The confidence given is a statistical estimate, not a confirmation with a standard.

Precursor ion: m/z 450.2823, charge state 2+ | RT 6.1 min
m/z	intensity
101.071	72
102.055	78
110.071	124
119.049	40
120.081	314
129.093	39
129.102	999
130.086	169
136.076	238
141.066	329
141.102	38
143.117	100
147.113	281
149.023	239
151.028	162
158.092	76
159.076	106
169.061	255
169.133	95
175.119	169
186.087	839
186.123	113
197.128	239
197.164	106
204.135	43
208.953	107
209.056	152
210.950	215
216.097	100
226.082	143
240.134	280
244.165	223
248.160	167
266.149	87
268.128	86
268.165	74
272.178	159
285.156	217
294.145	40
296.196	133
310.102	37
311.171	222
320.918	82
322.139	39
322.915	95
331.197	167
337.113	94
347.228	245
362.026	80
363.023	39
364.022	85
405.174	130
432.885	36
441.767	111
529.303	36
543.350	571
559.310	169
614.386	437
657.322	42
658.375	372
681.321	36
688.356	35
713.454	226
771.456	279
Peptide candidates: {"KLVLDSPK": "high"}
Calculated monoisotopic mass: 898.5488 Da
Error: +1.4 ppm
Share of listed intensity explained: 25%
Backbone bonds with an ion: 6 of 7
Species: Dictyostelium discoideum
Precursor neutral mass: 898.550 Da
Residues the ladder does not order: L4-D5
Assigned peaks:
- 147.113: y(1)
- 244.165: y(2)
- 331.197: y(3)
- 559.310: y(5)
- 658.375: y(6)
- 771.456: y(7)
- 129.102: y(1)-H2O
- 130.086: y(1)-NH3
- 441.767: prec-NH3++

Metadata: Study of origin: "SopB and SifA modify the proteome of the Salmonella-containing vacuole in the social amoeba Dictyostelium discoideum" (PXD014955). The study's record names Dictyostelium discoideum and Salmonella enterica subsp. enterica serovar Typhimurium str. 14028S. Sample details: fraction: gel slice 3. Proteins were proteolysed with trypsin. Instrument = Q Exactive; fragmentation = HCD.